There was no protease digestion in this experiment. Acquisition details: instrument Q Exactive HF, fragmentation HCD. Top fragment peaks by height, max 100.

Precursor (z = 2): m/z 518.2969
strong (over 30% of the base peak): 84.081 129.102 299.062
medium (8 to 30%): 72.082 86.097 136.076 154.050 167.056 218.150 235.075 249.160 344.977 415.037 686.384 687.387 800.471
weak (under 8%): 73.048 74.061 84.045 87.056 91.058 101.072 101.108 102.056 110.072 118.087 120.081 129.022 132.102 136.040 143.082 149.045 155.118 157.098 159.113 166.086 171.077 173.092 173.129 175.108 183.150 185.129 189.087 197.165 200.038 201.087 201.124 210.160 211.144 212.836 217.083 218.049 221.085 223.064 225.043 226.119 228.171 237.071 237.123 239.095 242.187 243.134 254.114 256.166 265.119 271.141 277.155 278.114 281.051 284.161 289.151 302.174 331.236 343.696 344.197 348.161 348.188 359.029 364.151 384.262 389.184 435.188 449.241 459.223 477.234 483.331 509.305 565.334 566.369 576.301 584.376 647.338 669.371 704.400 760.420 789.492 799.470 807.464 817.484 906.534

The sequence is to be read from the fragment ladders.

Since the precursor at m/z 518.2969 has charge 2+, its neutral mass is 1034.579 Da.

y-ion ladder, read starting at the C-terminus, from H2O plus a proton (19.018):
y1 118.087: +99.069 = V
y2 175.108: +57.021 = G
y3 289.151: +114.043 = N
From: last y ion; to: whole peptide (MH+); difference: 746.44 = residues left unassigned

We read the b series from the N-terminus, starting from a proton (1.007):
b2 242.187: +241.180 = a gap, perhaps K + L/I
b4 384.262: +142.075 = possibly A + A
b5 483.331: +99.069 = V
b6 584.376: +101.045 = T

Between the cleavages of b 584.376 and y 289.151, by the precursor mass: 163.07 = Y

These steps get as far as <241.180><142.075>VTYNGV, leaving the gaps open.

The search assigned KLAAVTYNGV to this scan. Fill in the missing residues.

The gap of 241.180 is KL, calculated 241.179.
The gap of 142.075 is AA, calculated 142.074.
Whole peptide: calculated 1034.576 Da, measured 1034.579.

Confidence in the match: near certain
Assignments: 72.08 is immonium V, 74.06 is immonium T, 84.08 is immonium K-NH3, 86.10 is immonium L/I, 87.06 is immonium N, 101.11 is a1, 118.09 is y1, 136.08 is immonium Y, 157.10 is y2-H2O, 175.11 is y2, 242.19 is b2, 271.14 is y3-H2O, 289.15 is y3, 384.26 is b4, 435.19 is y4-NH3, 483.33 is b5, 566.37 is b6-H2O, 584.38 is b6